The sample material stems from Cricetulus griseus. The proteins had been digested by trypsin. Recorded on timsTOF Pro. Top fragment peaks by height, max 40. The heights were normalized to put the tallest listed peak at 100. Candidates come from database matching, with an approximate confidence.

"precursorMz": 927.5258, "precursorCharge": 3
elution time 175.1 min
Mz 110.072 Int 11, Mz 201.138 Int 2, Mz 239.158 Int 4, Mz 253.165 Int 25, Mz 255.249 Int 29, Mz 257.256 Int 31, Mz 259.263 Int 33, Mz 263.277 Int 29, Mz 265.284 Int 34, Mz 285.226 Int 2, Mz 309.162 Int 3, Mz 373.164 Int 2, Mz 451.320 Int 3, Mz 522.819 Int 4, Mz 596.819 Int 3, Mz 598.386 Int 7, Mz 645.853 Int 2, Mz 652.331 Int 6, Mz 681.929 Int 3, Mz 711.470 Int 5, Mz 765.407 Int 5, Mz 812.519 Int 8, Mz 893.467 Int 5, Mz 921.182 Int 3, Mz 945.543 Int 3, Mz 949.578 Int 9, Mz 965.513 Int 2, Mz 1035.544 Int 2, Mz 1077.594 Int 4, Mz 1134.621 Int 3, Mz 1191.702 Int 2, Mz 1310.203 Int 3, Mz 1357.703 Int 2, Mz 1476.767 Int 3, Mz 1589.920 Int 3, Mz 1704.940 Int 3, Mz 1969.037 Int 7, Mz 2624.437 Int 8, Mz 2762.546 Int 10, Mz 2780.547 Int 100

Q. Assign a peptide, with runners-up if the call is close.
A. (tmtpro)-TDMIQALGGVEGILEHTLFK(tmtpro), 0.99

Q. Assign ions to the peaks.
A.
| m/z | ion |
|---|---|
| 110.072 | imm(H) |
| 451.320 | y_1 |
| 598.386 | y_2 |
| 652.331 | b_3 |
| 711.470 | y_3 |
| 765.407 | b_4 |
| 812.519 | y_4 |
| 893.467 | b_5 |
| 949.578 | y_5 |
| 1035.544 | b_17++ |
| 1077.594 | b_7 |
| 1134.621 | b_8 |
| 1191.702 | y_7 |
| 1476.767 | b_12 |
| 1589.920 | y_11 |
| 1969.037 | b_16 |
| 2780.547 | p |

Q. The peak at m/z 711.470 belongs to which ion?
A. The m/z 711.470 peak is y_3, meaning the last 3 residues (LFK), charge 1+.

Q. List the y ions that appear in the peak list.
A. y1, y2, y3, y4, y5, y7 and y11.